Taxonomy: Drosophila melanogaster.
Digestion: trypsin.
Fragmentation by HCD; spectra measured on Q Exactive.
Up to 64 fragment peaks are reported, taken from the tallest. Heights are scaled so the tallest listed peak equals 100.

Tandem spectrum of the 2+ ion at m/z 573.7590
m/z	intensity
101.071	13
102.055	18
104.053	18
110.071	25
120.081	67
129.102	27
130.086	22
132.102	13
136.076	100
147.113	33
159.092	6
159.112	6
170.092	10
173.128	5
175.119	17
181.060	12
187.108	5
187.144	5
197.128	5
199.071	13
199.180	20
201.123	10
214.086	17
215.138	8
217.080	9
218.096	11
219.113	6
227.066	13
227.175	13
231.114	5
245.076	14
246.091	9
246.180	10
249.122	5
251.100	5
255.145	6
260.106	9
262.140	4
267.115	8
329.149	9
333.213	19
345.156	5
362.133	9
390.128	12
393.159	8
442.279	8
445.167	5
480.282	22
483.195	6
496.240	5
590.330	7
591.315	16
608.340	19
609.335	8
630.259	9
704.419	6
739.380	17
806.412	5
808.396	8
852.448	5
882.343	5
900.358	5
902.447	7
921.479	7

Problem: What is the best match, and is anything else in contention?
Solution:
- EDYMQFSVK (0.99)

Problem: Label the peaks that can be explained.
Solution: 136.076 imm(Y); 120.081 imm(F); 147.113 y1; 129.102 y1-H2O; 480.282 y4; 130.086 y1-NH3; 333.213 y3; 608.340 y5; 102.055 a1; 104.053 imm(M); 739.380 y6; 591.315 y5-NH3; 245.076 b2; 227.066 b2-H2O; 101.071 imm(Q); 390.128 b3-H2O; 246.180 y2; 260.106 MQ internal; 217.080 a2; 902.447 y7; 590.330 y5-H2O; 159.112 SV-CO internal; 187.108 SV internal